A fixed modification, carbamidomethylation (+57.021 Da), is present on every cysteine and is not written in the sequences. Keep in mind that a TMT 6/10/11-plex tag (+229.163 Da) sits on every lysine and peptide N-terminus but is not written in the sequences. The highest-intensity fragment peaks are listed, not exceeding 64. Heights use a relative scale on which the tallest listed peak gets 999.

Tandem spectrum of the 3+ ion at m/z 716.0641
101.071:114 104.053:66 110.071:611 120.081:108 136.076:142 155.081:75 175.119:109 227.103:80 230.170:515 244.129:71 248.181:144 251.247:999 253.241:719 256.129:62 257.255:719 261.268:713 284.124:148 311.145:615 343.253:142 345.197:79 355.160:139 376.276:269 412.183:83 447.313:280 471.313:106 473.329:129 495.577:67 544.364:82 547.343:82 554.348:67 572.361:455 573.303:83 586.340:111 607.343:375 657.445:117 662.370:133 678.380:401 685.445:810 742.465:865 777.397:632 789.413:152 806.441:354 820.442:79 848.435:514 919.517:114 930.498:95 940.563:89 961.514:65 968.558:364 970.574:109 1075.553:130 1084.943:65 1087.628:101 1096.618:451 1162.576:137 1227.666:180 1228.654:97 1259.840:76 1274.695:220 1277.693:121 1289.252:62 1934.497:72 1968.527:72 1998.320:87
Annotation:
101.071,immonium Q
104.053,immonium M
230.170,tag ion
284.124,int. GPE
343.253,b1
355.160,int. PEQ
376.276,y1
412.183,int. GPEQ
447.313,y2
471.313,b2
544.364,a3
554.348,b3-H2O
572.361,b3
607.343,y3
657.445,a4
678.380,y4
685.445,b4
742.465,b5
789.413,y5-NH3
806.441,y5
919.517,y6
940.563,a7
968.558,b7
1096.618,b8
1227.666,b9
Interpretation: LQTIGPEQMIQACAK
How sure: confident
Modifications: only the fixed ones; Formula: C87[13C]8H162N22[15N]2O27S2; Theoretical neutral mass: 2145.1692 Da; Residues whose order the peaks leave open: P6-E7

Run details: The sample was taken from Mytilus galloprovincialis. Gill proteins extracted in urea/thiourea/CHAPS, pooled (4 gills), acetone-precipitated, reduced, alkylated, trypsin-digested, TMT6plex-labelled, high-pH reversed-phase fractionated (8 fractions); nanoLC-MS/MS on an LTQ Orbitrap Elite. Sample conditions: run type: fraction series; material: gills; mixed conditions: control, solvent control (acetone) and TDCPP 10 µg/L at 7 and 28 days; extract: high pH reversed-phase peptide fraction; fraction: fraction 6. Peptides were produced with trypsin as the protease. Instrument = LTQ Orbitrap Elite.